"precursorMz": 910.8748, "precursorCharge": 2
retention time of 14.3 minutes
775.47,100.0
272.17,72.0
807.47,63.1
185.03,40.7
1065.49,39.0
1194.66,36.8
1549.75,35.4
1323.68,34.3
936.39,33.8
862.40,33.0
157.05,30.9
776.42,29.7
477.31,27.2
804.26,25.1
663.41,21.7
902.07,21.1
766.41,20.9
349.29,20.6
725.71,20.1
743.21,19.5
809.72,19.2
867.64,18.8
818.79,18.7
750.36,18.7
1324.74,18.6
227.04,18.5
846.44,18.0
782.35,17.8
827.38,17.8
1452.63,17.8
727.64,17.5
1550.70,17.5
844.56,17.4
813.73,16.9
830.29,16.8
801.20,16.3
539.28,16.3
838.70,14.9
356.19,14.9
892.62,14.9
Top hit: SPSPEEEEEGSGEGASSR
Chance of being right: 99%
Bond coverage: 13 of 17
Protein match: Periaxin (Prx, O55103)
Position in protein: 1283-1300
Protein's organism: Mus musculus
Measured neutral mass: 1819.735 Da
Peptide ends: one end was not made by the enzyme
Order taken from the database: G12-E13, G14-A15, S16-R18
Fragment assignments: {"y3": 349.29, "y5": 477.31, "y7": 663.41, "y8": 750.36, "y9": 807.47, "y10": 936.39, "y11": 1065.49, "y12": 1194.66, "y13": 1323.68, "y14": 1452.63, "y15": 1549.75, "y15²⁺": 775.47, "y16²⁺": 818.79, "y17²⁺": 867.64, "b2": 185.03, "b3": 272.17, "y15-H2O²⁺": 766.41, "a2 or y1-H2O": 157.05, "parent-H2O²⁺": 902.07, "y13 isotope": 1324.74, "y15 isotope": 1550.70}

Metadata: Sample: Mus musculus. Protease: trypsin. Instrument used: Orbitrap Fusion Lumos. Fragmentation used: HCD. MS2 resolution: low (0.5 m/z tolerance).